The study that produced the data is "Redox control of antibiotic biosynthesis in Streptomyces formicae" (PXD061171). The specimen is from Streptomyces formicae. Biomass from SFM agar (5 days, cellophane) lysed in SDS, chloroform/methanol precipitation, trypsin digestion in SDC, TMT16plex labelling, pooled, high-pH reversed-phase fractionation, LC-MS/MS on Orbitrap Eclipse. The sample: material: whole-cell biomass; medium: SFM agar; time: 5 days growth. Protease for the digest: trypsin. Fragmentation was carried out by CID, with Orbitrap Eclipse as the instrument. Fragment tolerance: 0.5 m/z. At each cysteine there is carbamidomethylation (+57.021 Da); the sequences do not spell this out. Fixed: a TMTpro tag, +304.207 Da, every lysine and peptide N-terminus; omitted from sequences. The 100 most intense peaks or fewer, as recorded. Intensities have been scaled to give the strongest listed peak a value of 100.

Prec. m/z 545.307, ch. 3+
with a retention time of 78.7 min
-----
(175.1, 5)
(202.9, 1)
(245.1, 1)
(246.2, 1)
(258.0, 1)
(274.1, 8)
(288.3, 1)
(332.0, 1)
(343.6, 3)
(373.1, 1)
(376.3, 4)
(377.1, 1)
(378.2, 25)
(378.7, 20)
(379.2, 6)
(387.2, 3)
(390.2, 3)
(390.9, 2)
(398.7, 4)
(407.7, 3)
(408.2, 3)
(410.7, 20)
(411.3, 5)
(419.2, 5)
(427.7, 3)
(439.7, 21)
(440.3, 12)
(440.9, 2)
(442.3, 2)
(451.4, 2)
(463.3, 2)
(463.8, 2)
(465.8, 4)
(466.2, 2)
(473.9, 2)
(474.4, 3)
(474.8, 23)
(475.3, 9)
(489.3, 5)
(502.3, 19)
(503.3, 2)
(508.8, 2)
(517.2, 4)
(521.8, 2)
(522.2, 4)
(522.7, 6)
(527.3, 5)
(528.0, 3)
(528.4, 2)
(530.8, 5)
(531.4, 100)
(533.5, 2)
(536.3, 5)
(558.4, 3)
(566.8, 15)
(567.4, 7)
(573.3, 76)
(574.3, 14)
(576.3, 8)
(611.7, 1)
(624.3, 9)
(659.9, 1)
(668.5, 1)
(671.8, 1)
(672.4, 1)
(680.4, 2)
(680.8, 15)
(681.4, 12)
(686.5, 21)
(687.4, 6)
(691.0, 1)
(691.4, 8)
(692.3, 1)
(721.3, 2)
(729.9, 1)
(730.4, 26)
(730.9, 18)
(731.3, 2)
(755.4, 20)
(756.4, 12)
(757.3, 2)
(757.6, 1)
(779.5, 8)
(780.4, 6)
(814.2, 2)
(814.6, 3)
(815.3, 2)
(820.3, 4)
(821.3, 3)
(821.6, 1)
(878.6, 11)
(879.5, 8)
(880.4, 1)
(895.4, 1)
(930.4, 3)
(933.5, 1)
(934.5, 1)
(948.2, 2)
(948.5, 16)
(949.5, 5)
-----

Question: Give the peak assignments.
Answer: 175.1 = y1+; 274.1 = y2+; 387.2 = y3+; 502.3 = y4+; 573.3 = y5+; 686.5 = y6+; 814.6 = y7+; 407.7 = y7++; 376.3 = b1+; 489.3 = b2+; 691.4 = b4+; 410.7 = b5++; 948.5 = b6+; 474.8 = b6++; 531.4 = b7++; 566.8 = b8++; 624.3 = b9++; 680.8 = b10++; 730.4 = b11++; 377.1 = b1+ M+1; 503.3 = y4+ M+1; 574.3 = y5+ M+1; 687.4 = y6+ M+1; 692.3 = b4+ M+1; 949.5 = b6+ M+1

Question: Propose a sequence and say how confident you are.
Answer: ALSDEQIADLVR [0.99]

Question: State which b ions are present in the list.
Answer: b1, b2, b4, b5, b6, b7, b8, b9, b10 and b11.